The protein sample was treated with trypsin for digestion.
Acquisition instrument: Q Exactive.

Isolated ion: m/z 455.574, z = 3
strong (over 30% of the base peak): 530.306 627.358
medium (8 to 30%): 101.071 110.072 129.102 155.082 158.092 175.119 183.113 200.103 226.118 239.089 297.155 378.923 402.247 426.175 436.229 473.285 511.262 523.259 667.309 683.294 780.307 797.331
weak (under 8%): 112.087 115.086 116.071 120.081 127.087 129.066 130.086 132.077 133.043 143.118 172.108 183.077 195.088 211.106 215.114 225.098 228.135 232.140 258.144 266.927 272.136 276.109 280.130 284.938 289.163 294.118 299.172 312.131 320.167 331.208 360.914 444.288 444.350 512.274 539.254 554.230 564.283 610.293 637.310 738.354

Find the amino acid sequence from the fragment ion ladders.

The precursor at m/z 455.574 with charge 3+ has a neutral mass of 1363.700 Da.

y series, read from the C-terminus, starting from water plus a proton (19.018):
y1 175.119: +156.101 = R
y2 232.140: +57.021 = G
y3 331.208: +99.068 = V
y4 402.247: +71.039 = A
y5 473.285: +71.038 = A
y6 530.306: +57.021 = G
y7 627.358: +97.052 = P
Delta mass, final y ion to intact peptide (MH+): 737.35 = a stretch that the mass alone does not identify

b ladder as read from the N-terminus, with a proton (1.007) as the base:
b 312.131: +311.124 = a stretch that the mass alone does not identify
b 426.175: +114.044 = a gap consistent with N, or G + G
b 539.254: +113.079 = L/I
b 610.293: +71.039 = A
b 667.309: +57.016 = G
b 738.354: +71.045 = A

These steps get as far as <gap 311.124><gap 114.044>LAGAPGAAVGR, leaving the gaps open. I and L are not distinguished.

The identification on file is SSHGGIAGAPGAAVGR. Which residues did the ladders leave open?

311.124: SSH, 311.123 by calculation
114.044: GG, 114.043 by calculation
Total: 1363.696 Da calculated, 1363.700 Da from the precursor.

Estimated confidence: 0.99
Annotated peaks:
175.119  y1
232.140  y2
331.208  y3
402.247  y4
473.285  y5
530.306  y6
627.358  y7
312.131  b3
426.175  b5
539.254  b6
610.293  b7
667.309  b8
738.354  b9
158.092  y1-NH3
215.114  y2-NH3
294.118  b3-H2O
511.262  a6
101.071  int. AG-CO
127.087  int. PG-CO
129.066  int. AG
155.082  int. PG
195.088  int. HG
200.103  int. AGA
225.098  int. SH
226.118  int. GAP
228.135  int. GGI
297.155  int. AGAP
299.172  int. GGIA
110.072  imm(H)
112.087  imm(R-NH3)